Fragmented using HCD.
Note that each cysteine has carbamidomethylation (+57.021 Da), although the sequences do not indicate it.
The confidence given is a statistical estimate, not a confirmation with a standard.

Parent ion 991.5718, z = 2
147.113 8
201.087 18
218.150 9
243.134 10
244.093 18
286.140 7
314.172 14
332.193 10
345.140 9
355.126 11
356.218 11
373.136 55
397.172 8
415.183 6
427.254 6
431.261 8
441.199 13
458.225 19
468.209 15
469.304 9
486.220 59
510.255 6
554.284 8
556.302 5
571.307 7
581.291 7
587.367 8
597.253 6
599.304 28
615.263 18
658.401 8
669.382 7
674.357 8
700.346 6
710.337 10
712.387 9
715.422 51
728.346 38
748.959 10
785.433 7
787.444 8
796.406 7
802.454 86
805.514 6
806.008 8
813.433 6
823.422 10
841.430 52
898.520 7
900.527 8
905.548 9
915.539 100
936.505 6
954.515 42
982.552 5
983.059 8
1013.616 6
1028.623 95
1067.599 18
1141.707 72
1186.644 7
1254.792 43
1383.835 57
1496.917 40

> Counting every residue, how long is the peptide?
The peptide has 19 residues.

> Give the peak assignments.
y1 = 147.113, y2 = 218.150, y3 = 332.193, y4 = 431.261, y5 = 587.367, y6 = 658.401, y7 = 715.422, y8 = 802.454, y9 = 915.539, y10 = 1028.623, y11 = 1141.707, y12 = 1254.792, y13 = 1383.835, y14 = 1496.917, y14²⁺ = 748.959, y17²⁺ = 905.548, b3 = 244.093, b4 = 373.136, b5 = 486.220, b6 = 599.304, b7 = 728.346, b8 = 841.430, b9 = 954.515, b10 = 1067.599, y8-NH3 = 785.433, y9-NH3 = 898.520, b4-H2O = 355.126, b5-H2O = 468.209, b6-H2O = 581.291, b7-H2O = 710.337, b8-H2O = 823.422, b9-H2O = 936.505, a4 = 345.140, a5 = 458.225, a6 = 571.307, a8 = 813.433, precursor-NH3²⁺ = 983.059, internal-AE = 201.087, internal-EI = 243.134, internal-AEI = 314.172, internal-EII = 356.218, internal-AEII = 427.254, internal-IIEL = 469.304

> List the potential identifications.
GDAEIIELLILSGARVNAK
ID confidence: very high, 99%

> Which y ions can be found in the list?
y1, y2, y3, y4, y5, y6, y7, y8, y9, y10, y11, y12, y13, y14 and y17.